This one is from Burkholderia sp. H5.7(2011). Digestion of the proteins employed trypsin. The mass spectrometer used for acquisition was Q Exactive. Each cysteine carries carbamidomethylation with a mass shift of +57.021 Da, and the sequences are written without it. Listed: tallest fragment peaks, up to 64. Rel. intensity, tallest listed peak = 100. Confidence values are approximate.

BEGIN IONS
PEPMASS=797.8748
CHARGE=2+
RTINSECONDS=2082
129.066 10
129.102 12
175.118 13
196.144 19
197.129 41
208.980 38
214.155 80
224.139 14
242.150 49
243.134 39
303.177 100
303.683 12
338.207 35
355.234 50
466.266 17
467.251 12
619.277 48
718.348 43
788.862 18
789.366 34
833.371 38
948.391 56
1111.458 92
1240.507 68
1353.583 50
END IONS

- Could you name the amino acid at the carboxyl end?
  R (arginine).

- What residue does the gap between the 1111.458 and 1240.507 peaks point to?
  Observed 129.049, residue mass 129.043, matched to glutamate (E).

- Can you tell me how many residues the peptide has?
  It contains 13 residues.

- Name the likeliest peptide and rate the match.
  QLLEYDDVSNDQR
Reliability: 99%

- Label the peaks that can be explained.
  303.18 [y2], 1111.46 [y9], 214.16 [a2], 1240.51 [y10], 948.39 [y8], 1353.58 [y11], 355.23 [b3], 242.15 [b2], 619.28 [y5], 718.35 [y6], 243.13 [int(LE)], 833.37 [y7], 338.21 [b3-NH3], 789.37 [precursor-NH3(2+)], 788.86 [precursor-H2O(2+)], 466.27 [b4-H2O], 224.14 [b2-H2O], 175.12 [y1], 467.25 [b4-NH3]

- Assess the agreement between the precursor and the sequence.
  theoretical_mz=797.8708; error=+5.0 ppm.

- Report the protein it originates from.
  Protein translocase subunit SecA (secA, A0A8I1B1M5, Burkholderia cepacia), residues 654 to 666 (other genes whose proteins hold it: 1).